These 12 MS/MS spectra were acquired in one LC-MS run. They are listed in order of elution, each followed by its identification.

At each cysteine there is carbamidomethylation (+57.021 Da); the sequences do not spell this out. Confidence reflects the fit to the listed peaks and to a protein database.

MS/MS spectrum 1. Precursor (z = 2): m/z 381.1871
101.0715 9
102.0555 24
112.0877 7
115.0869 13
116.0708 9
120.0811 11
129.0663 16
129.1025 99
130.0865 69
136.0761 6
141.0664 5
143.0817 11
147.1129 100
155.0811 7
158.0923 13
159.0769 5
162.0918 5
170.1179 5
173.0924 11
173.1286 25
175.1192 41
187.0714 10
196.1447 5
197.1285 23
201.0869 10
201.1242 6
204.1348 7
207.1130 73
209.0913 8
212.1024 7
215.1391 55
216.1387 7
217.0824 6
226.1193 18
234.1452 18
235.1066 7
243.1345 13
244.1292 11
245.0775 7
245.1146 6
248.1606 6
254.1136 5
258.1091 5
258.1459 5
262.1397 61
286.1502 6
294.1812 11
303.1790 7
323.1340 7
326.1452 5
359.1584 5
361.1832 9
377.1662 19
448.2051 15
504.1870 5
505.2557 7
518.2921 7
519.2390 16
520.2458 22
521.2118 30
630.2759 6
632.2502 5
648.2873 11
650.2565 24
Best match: IEAADDK
ID confidence: confident
Modified residues: none; Theoretical neutral mass: 760.3603 Da
Annotation:
m/z 102.0555: immonium E
m/z 129.1025: y1-18
m/z 130.0865: y1-17
m/z 147.1129: y1
m/z 215.1391: a2
m/z 243.1345: b2
m/z 244.1292: y2-18
m/z 245.1146: y2-17
m/z 258.1091: int AAD
m/z 262.1397: y2
m/z 359.1584: y3-18
m/z 377.1662: y3
m/z 448.2051: y4
m/z 519.2390: y5
m/z 630.2759: y6-18
m/z 648.2873: y6

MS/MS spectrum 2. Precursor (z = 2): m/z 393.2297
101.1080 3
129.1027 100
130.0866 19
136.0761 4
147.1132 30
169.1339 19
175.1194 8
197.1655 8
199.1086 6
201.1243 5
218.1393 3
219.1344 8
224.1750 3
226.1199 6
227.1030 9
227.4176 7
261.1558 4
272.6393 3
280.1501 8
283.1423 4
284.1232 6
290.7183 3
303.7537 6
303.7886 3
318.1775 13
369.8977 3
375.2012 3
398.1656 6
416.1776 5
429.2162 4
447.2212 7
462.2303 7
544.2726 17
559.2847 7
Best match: KLPEGNK
ID confidence: confident
Modified residues: none; Theoretical neutral mass: 784.4443 Da
Annotation:
m/z 101.1080: a1
m/z 129.1027: y1-18
m/z 130.0866: y1-17
m/z 147.1132: y1
m/z 224.1750: b2-18
m/z 261.1558: y2
m/z 272.6393: y5^2+
m/z 284.1232: int PEG
m/z 318.1775: y3
m/z 398.1656: int PEGN
m/z 447.2212: y4
m/z 544.2726: y5

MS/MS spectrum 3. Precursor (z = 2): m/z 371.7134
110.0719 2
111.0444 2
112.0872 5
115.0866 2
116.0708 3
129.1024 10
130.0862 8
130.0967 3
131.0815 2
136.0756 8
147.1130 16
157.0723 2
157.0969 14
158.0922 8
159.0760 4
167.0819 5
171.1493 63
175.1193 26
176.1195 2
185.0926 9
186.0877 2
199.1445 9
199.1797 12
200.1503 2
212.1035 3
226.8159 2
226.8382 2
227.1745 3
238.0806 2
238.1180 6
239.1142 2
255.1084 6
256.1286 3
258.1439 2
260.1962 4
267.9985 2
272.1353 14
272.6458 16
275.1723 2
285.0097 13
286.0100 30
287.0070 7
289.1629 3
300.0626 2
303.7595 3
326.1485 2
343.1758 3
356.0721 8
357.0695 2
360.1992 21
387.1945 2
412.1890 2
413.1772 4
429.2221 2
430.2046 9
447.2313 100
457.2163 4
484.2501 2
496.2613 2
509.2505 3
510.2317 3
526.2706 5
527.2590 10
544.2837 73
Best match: VVPSANR
ID confidence: confident
Modified residues: none; Theoretical neutral mass: 741.4133 Da
Annotation:
m/z 112.0872: immonium R-17
m/z 131.0815: int SA-28
m/z 157.0969: int PS-28
m/z 158.0922: y1-17
m/z 159.0760: int SA
m/z 167.0819: int PS-18
m/z 171.1493: a2
m/z 175.1193: y1
m/z 185.0926: int PS
m/z 186.0877: int AN
m/z 199.1445: b2
m/z 200.1503: b2 iso1
m/z 238.1180: int PSA-18
m/z 256.1286: int PSA
m/z 272.1353: y2-17
m/z 272.6458: y5^2+
m/z 289.1629: y2
m/z 343.1758: y3-17
m/z 360.1992: y3
m/z 429.2221: y4-18
m/z 430.2046: y4-17
m/z 447.2313: y4
m/z 526.2706: y5-18
m/z 527.2590: y5-17
m/z 544.2837: y5

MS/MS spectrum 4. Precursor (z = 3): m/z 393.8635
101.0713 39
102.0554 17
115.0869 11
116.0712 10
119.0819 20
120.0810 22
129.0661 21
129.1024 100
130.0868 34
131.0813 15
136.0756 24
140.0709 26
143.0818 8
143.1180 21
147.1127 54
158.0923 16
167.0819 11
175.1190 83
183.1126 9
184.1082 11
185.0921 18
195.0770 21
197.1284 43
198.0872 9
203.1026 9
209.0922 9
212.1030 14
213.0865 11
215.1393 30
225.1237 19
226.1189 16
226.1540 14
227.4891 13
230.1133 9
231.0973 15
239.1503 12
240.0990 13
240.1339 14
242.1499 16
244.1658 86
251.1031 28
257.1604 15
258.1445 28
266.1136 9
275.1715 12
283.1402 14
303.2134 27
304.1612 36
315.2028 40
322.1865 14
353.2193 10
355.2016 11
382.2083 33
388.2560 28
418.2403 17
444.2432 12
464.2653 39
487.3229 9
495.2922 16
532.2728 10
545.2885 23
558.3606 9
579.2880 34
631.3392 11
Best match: TQQDKDAAFR
ID confidence: confident
Modified residues: none; Theoretical neutral mass: 1178.5680 Da
Annotation:
m/z 101.0713: immonium Q
m/z 120.0810: immonium F
m/z 158.0923: y1-17
m/z 175.1190: y1
m/z 212.1030: b2-18
m/z 213.0865: b2-17
m/z 230.1133: b2
m/z 322.1865: y2
m/z 464.2653: y4
m/z 579.2880: y5

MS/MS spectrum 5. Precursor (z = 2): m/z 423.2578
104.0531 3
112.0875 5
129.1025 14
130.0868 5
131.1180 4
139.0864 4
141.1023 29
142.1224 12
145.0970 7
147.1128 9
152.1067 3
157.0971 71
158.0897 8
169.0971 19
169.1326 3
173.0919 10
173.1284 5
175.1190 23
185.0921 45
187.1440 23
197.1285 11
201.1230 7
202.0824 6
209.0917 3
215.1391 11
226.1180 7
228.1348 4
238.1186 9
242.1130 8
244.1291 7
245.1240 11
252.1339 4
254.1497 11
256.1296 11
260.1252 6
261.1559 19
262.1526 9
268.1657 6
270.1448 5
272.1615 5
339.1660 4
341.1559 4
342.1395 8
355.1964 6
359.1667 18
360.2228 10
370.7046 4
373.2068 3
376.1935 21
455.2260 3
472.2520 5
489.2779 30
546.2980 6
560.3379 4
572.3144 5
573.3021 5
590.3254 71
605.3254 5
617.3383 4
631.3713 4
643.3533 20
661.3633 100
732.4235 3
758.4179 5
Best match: ITASIVNK
ID confidence: confident
Modified residues: none; Theoretical neutral mass: 844.5018 Da
Annotation:
m/z 129.1025: y1-18
m/z 130.0868: y1-17
m/z 147.1128: y1
m/z 187.1440: a2
m/z 197.1285: b2-18
m/z 215.1391: b2
m/z 244.1291: y2-17
m/z 261.1559: y2
m/z 268.1657: b3-18
m/z 272.1615: y5-17^2+
m/z 355.1964: b4-18
m/z 360.2228: y3
m/z 373.2068: b4
m/z 560.3379: y5
m/z 631.3713: y6
m/z 732.4235: y7

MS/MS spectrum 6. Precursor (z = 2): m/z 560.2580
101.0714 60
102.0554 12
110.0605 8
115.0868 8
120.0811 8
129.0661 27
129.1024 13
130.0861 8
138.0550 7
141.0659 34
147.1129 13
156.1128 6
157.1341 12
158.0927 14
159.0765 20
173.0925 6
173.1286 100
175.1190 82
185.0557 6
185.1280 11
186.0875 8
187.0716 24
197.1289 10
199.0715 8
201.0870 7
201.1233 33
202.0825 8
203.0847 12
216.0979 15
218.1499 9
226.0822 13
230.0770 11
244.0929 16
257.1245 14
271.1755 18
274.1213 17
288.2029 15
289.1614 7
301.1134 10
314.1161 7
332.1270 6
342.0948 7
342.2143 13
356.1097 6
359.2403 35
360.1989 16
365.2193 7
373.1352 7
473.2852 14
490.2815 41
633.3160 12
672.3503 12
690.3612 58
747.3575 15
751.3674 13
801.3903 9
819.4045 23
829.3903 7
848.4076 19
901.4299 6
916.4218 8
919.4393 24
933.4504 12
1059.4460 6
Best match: ADNEEAMAIR
ID confidence: confident
Modified residues: none; Theoretical neutral mass: 1118.5026 Da
Annotation:
m/z 102.0554: immonium E
m/z 158.0927: y1-17
m/z 159.0765: a2
m/z 175.1190: y1
m/z 187.0716: b2
m/z 271.1755: y2-17
m/z 274.1213: int AMA
m/z 288.2029: y2
m/z 301.1134: b3
m/z 314.1161: int EAM-18
m/z 332.1270: int EAM
m/z 342.2143: y3-17
m/z 359.2403: y3
m/z 373.1352: int NEE
m/z 490.2815: y4
m/z 672.3503: y6-18
m/z 690.3612: y6
m/z 801.3903: y7-18
m/z 819.4045: y7
m/z 916.4218: y8-17
m/z 933.4504: y8

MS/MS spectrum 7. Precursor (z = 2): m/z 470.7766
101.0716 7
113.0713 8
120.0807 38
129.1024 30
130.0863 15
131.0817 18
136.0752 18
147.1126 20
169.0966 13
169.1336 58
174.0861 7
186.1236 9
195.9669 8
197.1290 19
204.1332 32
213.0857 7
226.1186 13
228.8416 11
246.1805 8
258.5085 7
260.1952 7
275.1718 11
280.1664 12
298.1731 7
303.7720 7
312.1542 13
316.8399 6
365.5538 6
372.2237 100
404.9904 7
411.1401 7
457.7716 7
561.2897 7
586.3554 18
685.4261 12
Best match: GTPVTLPAGK
ID confidence: confident
Modified residues: none; Theoretical neutral mass: 939.5389 Da
Annotation:
m/z 129.1024: y1-18
m/z 130.0863: y1-17
m/z 131.0817: a2
m/z 147.1126: y1
m/z 186.1236: y2-18
m/z 204.1332: y2
m/z 226.1186: int PAG
m/z 275.1718: y3
m/z 280.1664: int TPV-18
m/z 298.1731: int TPV
m/z 372.2237: y4
m/z 586.3554: y6
m/z 685.4261: y7

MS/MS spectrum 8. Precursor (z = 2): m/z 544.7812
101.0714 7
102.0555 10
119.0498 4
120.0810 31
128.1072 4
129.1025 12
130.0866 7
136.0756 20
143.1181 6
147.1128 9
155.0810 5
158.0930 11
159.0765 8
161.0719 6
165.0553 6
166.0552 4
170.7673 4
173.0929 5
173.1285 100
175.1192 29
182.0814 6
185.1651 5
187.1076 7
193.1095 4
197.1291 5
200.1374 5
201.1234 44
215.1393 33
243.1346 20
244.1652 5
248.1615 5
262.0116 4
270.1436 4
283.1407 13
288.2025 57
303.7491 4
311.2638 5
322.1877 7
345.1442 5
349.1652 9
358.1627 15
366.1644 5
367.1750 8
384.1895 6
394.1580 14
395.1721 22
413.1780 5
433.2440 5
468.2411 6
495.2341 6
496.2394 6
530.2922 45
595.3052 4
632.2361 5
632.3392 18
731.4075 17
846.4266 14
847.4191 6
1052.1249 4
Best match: LEDVGTADIR
ID confidence: confident
Modified residues: none; Theoretical neutral mass: 1087.5510 Da
Annotation:
m/z 102.0555: immonium E
m/z 158.0930: y1-17
m/z 175.1192: y1
m/z 215.1393: a2
m/z 243.1346: b2
m/z 288.2025: y2
m/z 345.1442: int GTAD
m/z 358.1627: b3
m/z 496.2394: b5-18
m/z 632.3392: y6
m/z 731.4075: y7
m/z 846.4266: y8

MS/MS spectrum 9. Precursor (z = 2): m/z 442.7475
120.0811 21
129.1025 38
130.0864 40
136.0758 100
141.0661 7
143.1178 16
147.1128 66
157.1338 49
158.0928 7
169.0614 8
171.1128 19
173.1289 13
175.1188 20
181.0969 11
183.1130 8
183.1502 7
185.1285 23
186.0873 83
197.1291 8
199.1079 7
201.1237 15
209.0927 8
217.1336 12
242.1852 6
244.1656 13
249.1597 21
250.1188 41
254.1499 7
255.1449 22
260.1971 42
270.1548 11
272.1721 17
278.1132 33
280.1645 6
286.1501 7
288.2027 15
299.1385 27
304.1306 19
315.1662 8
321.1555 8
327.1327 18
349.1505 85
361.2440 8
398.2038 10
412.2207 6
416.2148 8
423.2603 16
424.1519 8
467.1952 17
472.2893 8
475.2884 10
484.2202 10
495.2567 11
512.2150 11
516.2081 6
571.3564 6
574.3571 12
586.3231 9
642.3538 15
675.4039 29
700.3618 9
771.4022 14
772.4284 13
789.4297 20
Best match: IANYYIK
ID confidence: confident
Modified residues: none; Theoretical neutral mass: 883.4804 Da
Annotation:
m/z 129.1025: y1-18
m/z 130.0864: y1-17
m/z 136.0758: immonium Y
m/z 147.1128: y1
m/z 157.1338: a2
m/z 185.1285: b2
m/z 242.1852: y2-18
m/z 260.1971: y2
m/z 349.1505: int ANY
m/z 423.2603: y3
m/z 512.2150: int ANYY
m/z 586.3231: y4
m/z 700.3618: y5
m/z 771.4022: y6
Looks chimeric with: LPTVNTIK (2+), giving y3 361.2440, y4 475.2884, y5 574.3571, y6 675.4039

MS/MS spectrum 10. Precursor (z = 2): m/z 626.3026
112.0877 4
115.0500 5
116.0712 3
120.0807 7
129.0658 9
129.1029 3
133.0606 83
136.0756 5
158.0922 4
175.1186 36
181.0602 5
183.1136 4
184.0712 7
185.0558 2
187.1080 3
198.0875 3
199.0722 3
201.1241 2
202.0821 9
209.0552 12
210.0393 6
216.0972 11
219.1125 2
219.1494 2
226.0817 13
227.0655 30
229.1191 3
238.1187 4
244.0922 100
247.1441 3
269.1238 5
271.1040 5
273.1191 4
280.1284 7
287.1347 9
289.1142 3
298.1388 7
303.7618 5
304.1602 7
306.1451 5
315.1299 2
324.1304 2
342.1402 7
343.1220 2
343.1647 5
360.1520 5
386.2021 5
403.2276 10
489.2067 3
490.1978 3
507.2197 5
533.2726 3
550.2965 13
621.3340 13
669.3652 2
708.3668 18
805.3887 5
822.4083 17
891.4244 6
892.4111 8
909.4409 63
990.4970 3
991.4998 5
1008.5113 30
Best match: DQVSNSAFVER
ID confidence: confident
Modified residues: none; Theoretical neutral mass: 1250.5891 Da
Annotation:
m/z 112.0877: immonium R-17
m/z 120.0807: immonium F
m/z 158.0922: y1-17
m/z 175.1186: y1
m/z 184.0712: int SN-18
m/z 187.1080: int VS
m/z 201.1241: int VE-28
m/z 202.0821: int SN
m/z 216.0972: a2
m/z 219.1125: int AF
m/z 219.1494: int FV-28
m/z 226.0817: b2-18
m/z 227.0655: b2-17
m/z 229.1191: int VE
m/z 244.0922: b2
m/z 247.1441: int FV
m/z 271.1040: int SNS-18
m/z 273.1191: int NSA
m/z 287.1347: y2-17
m/z 289.1142: int SNS
m/z 304.1602: y2
m/z 306.1451: int SAF
m/z 360.1520: int SNSA
m/z 386.2021: y3-17
m/z 403.2276: y3
m/z 533.2726: y4-17
m/z 550.2965: y4
m/z 621.3340: y5
m/z 708.3668: y6
m/z 805.3887: y7-17
m/z 822.4083: y7
m/z 891.4244: y8-18
m/z 892.4111: y8-17
m/z 909.4409: y8
m/z 990.4970: y9-18
m/z 1008.5113: y9

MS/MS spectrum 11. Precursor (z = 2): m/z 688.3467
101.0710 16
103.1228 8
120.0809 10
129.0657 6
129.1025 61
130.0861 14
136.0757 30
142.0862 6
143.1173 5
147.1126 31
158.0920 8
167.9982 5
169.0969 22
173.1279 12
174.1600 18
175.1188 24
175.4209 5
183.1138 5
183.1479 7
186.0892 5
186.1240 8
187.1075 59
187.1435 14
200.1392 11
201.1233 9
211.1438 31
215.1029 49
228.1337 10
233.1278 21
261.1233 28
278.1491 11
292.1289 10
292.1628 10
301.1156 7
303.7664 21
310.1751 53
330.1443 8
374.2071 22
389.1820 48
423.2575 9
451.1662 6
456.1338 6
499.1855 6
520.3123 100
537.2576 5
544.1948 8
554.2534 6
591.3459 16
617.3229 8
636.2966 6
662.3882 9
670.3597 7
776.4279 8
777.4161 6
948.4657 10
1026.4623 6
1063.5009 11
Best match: VDVNGDNAAPLYK
ID confidence: confident
Modified residues: none; Theoretical neutral mass: 1374.6779 Da
Annotation:
m/z 129.1025: y1-18
m/z 130.0861: y1-17
m/z 136.0757: immonium Y
m/z 147.1126: y1
m/z 169.0969: int AP
m/z 183.1479: int PL-28
m/z 187.1075: a2
m/z 211.1438: int PL
m/z 215.1029: b2
m/z 292.1628: y2-18
m/z 301.1156: int DNA
m/z 310.1751: y2
m/z 374.2071: int PLY
m/z 423.2575: y3
m/z 520.3123: y4
m/z 591.3459: y5
m/z 662.3882: y6
m/z 776.4279: y7
m/z 948.4657: y9

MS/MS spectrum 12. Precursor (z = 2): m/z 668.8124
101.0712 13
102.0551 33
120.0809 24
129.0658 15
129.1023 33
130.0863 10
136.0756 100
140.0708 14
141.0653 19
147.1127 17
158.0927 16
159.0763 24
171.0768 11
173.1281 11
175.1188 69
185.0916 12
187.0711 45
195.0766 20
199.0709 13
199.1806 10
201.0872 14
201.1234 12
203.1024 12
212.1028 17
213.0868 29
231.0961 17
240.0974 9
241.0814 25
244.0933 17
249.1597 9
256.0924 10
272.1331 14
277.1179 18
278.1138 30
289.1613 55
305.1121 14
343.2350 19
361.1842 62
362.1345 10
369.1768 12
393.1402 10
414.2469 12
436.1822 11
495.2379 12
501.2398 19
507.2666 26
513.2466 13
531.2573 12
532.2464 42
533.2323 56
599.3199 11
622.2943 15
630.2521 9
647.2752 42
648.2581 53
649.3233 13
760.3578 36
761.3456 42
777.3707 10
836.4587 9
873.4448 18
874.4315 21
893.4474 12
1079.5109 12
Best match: QEGESAIDFANR
ID confidence: confident
Modified residues: none; Theoretical neutral mass: 1335.6055 Da
Annotation:
m/z 101.0712: a1
m/z 102.0551: immonium E
m/z 120.0809: immonium F
m/z 158.0927: y1-17
m/z 175.1188: y1
m/z 240.0974: b2-18
m/z 241.0814: b2-17
m/z 272.1331: y2-17
m/z 289.1613: y2
m/z 507.2666: y4
m/z 531.2573: y10-18^2+
m/z 622.2943: y5
m/z 893.4474: y8
m/z 1079.5109: y10

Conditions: The origin of the sample is Drosophila melanogaster. The study asks how Drosophila Neuroligin 2 (DNlg2) controls F-actin assembly at the neuromuscular junction. Mass spectrometry was used to find DNlg2-interacting proteins. One experiment used GFP-Trap pull-down of EGFP-tagged DNlg2 against a GFP-only control. The other used GST pull-downs of the extracellular and intracellular DNlg2 fragments incubated with adult fly head lysate. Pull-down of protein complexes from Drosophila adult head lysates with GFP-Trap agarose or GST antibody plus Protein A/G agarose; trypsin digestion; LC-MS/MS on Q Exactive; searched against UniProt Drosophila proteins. Sample details: extract: affinity pull-down. enzyme=trypsin. Instrument used: Q Exactive. Fragmentation used: HCD.